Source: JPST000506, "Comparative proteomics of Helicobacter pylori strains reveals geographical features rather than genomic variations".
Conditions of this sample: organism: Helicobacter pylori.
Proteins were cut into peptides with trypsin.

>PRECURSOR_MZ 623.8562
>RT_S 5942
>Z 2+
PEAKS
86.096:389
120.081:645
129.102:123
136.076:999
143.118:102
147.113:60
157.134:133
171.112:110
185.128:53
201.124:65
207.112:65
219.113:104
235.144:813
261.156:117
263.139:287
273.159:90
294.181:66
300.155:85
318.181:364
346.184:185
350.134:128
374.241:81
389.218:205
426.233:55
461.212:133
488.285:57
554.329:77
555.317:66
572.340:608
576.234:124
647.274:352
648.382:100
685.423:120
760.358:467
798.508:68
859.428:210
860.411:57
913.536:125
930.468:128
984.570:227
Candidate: VYADLLPTLNK
Match probability: 99%
Mods: none
Elemental formula: C58H95N13O17
Calculated mass: 1245.6969 Da
Precursor error: +0.8 ppm
Bonds covered: 8 of 10
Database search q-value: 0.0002
Observed mass: 1245.698 Da
Order not fixed by the main ion series: V1-Y2, P7-T8
Fragment ions: Imm-L/I 86.096 | y1-H2O 129.102 | Imm-Y 136.076 | y1 147.113 | a2 235.144 | y2 261.156 | b2 263.139 | int ADL 300.155 | int YAD 350.134 | y3 374.241 | int PTLN 426.233 | y5-H2O 554.329 | y5-NH3 555.317 | y5 572.340 | y6 685.423 | y7 798.508 | y8 913.536 | y9 984.570
Apparently also in the isolation window: GLFAVIADDNGR [z=2] - b2 171.112 | b3 318.181 | y3 346.184 | b4 389.218 | y4 461.212 | b5 488.285 | y5 576.234 | y6 647.274 | y7 760.358 | y8 859.428 | y9 930.468